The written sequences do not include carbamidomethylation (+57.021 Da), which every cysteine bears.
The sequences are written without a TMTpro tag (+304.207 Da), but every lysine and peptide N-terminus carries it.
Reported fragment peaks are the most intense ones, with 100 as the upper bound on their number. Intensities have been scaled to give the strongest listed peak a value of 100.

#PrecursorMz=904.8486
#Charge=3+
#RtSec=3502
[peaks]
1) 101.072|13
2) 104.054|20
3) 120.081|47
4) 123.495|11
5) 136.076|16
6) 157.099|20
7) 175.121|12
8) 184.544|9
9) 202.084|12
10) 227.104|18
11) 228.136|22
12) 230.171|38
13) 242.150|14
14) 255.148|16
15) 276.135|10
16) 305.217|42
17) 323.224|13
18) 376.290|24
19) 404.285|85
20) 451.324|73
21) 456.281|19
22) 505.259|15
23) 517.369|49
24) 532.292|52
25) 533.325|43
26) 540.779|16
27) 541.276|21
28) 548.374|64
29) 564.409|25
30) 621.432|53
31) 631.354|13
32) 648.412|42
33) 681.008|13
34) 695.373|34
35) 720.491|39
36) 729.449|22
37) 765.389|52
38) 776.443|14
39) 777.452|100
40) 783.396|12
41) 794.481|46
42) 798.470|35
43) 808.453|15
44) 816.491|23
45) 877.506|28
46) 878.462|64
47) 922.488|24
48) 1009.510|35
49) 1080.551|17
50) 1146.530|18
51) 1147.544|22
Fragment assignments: y1 +K (451.324) | y2 +L (564.409) | y3 +G (621.432) | y4 +V (720.491) | b1 +V (404.285) | b4 +MDD (765.389) | b5 +I (878.462) | b6 +M (1009.510) | b7 +A (1080.551) | a1 (376.290) | Imm-Q (101.072) | Imm-M (104.054) | whole tag (305.217)
Candidates:
1. VMDDIMASNLNSAVQVVGLK (0.90)
Calculated mass: 2711.4847 Da
Error: +14.5 ppm
Matched intensity: 35%
Bonds covered: 9 of 19
Protein: Armadillo repeat-containing X-linked protein 2 (Armcx2, Q6A058)
Measured neutral mass: 2711.524 Da
Order not fixed by the main ion series: M2-D4, S8-V16

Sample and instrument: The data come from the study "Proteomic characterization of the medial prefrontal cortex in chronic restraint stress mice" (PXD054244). organism=Mus musculus. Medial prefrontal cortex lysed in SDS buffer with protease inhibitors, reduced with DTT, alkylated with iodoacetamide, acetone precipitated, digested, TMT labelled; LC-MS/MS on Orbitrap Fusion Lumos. Experimental condition: material: medial prefrontal cortex. Proteolysis: trypsin. Instrument for these spectra: Orbitrap Fusion Lumos.